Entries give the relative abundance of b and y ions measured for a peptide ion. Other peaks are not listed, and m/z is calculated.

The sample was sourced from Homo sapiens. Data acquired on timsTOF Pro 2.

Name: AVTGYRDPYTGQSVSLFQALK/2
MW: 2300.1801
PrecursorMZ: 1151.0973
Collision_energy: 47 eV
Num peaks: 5
606.361 54 y5
905.545 100 y8
1023.489 56 b9
1278.705 56 y12
1538.821 24 y14

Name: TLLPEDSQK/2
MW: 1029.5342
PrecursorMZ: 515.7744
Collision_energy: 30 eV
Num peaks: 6
215.139 38 b2
362.203 75 y3
477.230 100 y4
606.273 36 y5
703.326 82 y6
816.410 81 y7

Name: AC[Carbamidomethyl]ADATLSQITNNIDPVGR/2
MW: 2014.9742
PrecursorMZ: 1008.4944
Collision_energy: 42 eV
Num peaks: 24
418.139 6 b4
428.262 62 y4
489.176 27 b5
543.289 100 y5
590.224 21 b6
656.373 13 y6
703.308 11 b7
770.416 13 y7
790.340 55 b8
884.458 16 y8
918.399 37 b9
985.506 29 y9
1031.483 23 b10
1098.590 17 y10
1132.530 6 b11
1226.649 28 y11
1246.573 7 b12
1313.681 32 y12
1360.616 8 b13
1426.765 12 y13
1473.700 6 b14
1527.812 6 y14
1588.727 6 b15
1598.850 6 y15

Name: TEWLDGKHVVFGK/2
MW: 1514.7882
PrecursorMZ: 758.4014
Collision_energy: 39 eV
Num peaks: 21
204.134 29 y2
231.098 36 b2
351.203 51 y3
417.177 100 b3
450.271 35 y4
530.261 5 b4
549.340 15 y5
645.288 14 b5
686.398 5 y6
702.309 14 b6
814.493 15 y7
830.404 4 b7
871.515 26 y8
967.463 13 b8
986.542 37 y9
1066.532 10 b9
1099.626 19 y10
1165.600 15 b10
1285.705 6 y11
1312.668 10 b11
1369.690 10 b12